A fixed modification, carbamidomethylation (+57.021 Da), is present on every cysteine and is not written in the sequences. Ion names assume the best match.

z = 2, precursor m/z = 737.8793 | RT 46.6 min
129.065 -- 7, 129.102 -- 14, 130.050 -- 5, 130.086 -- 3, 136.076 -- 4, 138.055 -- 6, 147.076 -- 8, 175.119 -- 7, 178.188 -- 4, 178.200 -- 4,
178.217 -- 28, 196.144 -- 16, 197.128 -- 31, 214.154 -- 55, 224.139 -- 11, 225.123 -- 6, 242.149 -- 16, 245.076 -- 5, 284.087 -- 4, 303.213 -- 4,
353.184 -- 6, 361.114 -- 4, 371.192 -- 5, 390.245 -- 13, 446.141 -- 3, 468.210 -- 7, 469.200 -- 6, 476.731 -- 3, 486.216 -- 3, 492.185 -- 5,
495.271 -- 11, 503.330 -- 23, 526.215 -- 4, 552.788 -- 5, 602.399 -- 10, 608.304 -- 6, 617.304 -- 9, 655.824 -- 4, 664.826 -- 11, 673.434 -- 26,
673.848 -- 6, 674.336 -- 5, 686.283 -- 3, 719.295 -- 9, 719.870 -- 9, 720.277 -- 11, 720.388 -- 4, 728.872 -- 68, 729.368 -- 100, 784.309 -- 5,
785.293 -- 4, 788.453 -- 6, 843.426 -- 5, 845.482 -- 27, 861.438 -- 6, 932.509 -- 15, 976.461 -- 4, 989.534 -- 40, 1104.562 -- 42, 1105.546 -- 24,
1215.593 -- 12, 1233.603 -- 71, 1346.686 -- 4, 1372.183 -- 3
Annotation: 303.21 = y2 +RK; 390.25 = y3 +S; 503.33 = y4 +L; 602.40 = y5 +V; 673.43 = y6 +A; 788.45 = y7 +D; 845.48 = y8 +G; 932.51 = y9 +S; 989.53 = y10 +G; 495.27 = y10++; 1104.56 = y11 +D; 552.79 = y11++; 1233.60 = y12 +E; 617.30 = y12++; 1346.69 = y13 +I; 673.85 = y13++; 242.15 = b2 +QI; 371.19 = b3 +E; 486.22 = b4 +D; 664.83 = b13++; 129.10 = y1-H2O; 130.09 = y1-NH3; 1215.59 = y12-H2O; 608.30 = y12-H2O++; 224.14 = b2-H2O; 225.12 = b2-NH3; 353.18 = b3-H2O; 468.21 = b4-H2O; 526.22 = b5-NH3; 784.31 = b8-H2O; 785.29 = b8-NH3; 655.82 = b13-H2O++; 214.15 = a2; 728.87 = precursor-H2O++; 729.37 = precursor-NH3++; 245.08 = int. ED
Top candidate: QIEDGSGDAVLSRK
Est. probability: 0.99
Modified residues: none; Formula: C60H103N19O24; Monoisotopic mass: 1473.7423 Da; Matched intensity: 74%; Bond coverage: 13 of 13; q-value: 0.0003; Observed mass: 1473.744 Da; Order not fixed by the main ion series: none

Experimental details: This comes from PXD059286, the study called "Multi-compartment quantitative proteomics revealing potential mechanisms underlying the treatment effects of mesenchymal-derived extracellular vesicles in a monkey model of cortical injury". The sample was taken from Macaca mulatta. Aged female rhesus monkeys received a cortical injury to the hand area of primary motor cortex and were given intravenous vehicle (PBS) or mesenchymal stromal cell-derived extracellular vesicles; brain tissue, CSF and plasma proteomes were profiled over time. These runs are depleted plasma collected 14 days after injury, before the second infusion, from six monkeys. High Select depletion of abundant plasma proteins, detergent-cocktail extraction, precipitation and on-pellet trypsin digestion (SEPOD); nano-LC on 65 cm CSH C18 column, 180 min gradient, Orbitrap Fusion Lumos DDA, 240k MS1, HCD MS2 in Orbitrap. Experimental condition: material: depleted plasma; health: cortical injury of primary motor cortex; time: 14 days after injury (before second infusion). The sample was digested using trypsin. Fragmentation by HCD; spectra measured on Orbitrap Fusion Lumos.